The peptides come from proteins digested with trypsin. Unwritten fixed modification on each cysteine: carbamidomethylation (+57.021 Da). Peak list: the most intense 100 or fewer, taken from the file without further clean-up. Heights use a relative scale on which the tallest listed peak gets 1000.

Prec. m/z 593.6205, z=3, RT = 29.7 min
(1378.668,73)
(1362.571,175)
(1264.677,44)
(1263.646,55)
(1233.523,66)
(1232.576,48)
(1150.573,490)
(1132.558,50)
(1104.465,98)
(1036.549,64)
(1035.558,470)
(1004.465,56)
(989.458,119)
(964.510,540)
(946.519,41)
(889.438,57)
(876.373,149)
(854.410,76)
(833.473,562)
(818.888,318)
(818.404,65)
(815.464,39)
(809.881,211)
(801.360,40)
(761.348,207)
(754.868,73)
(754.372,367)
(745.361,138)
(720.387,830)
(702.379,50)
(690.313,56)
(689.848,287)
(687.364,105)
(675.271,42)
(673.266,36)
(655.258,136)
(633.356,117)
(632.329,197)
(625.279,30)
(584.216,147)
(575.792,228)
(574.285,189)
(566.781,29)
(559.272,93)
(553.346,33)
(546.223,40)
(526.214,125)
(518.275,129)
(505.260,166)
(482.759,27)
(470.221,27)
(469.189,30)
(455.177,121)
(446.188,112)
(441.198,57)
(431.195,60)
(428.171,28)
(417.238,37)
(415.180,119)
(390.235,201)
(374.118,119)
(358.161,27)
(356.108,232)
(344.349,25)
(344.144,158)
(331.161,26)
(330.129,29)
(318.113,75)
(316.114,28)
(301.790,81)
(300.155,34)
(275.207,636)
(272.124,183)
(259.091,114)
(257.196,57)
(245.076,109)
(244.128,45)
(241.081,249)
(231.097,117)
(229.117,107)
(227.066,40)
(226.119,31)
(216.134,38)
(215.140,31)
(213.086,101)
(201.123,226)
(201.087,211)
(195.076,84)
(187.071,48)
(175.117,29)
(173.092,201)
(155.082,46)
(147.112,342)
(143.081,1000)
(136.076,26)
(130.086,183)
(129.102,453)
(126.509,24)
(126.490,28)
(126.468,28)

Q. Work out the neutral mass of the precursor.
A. 1777.840 Da, found by subtracting 1.00728 from the m/z and multiplying the difference by 3.

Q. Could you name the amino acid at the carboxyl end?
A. Lysine [K].

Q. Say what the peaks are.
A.
147.112  y1 +K
275.207  y2 +K
390.235  y3 +D
505.260  y4 +D
633.356  y5 +K
720.387  y6 +S
833.473  y7 +I
417.238  y7(2+)
964.510  y8 +M
482.759  y8(2+)
1035.558  y9 +A
518.275  y9(2+)
1150.573  y10 +D
575.792  y10(2+)
1263.646  y11 +L
632.329  y11(2+)
689.848  y12(2+) +D
754.372  y13(2+) +E
818.888  y14(2+) +E
854.410  y15(2+) +A
143.081  b2 +AA
272.124  b3 +E
129.102  y1-18
130.086  y1-17
257.196  y2-18
702.379  y6-18
815.464  y7-18
1132.558  y10-18
566.781  y10-18(2+)
745.361  y13-18(2+)
809.881  y14-18(2+)
244.128  a3
173.092  int(AE-28)
187.071  int(DA)
201.087  int(AE)
201.123  int(IS)
216.134  int(SK)
227.066  int(ED-18)
229.117  int(DL)
231.097  int(EE-28)
241.081  int(EE-18)
245.076  int(ED)
259.091  int(EE)
300.155  int(LDA)
318.113  int(DAM)
330.129  int(AEE)
331.161  int(SKD)
344.144  int(DLD)
356.108  int(EED-18)
358.161  int(EDL)
374.118  int(EED)
415.180  int(DLDA)
431.195  int(LDAM)
446.188  int(SKDD)
754.868  y13(2+)+i

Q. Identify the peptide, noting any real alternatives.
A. AAEEDLDAMISKDDKK
Confidence in the match: very high
Other contenders: none found

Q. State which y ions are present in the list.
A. y1, y2, y3, y4, y5, y6, y7, y8, y9, y10, y11, y12, y13, y14 and y15.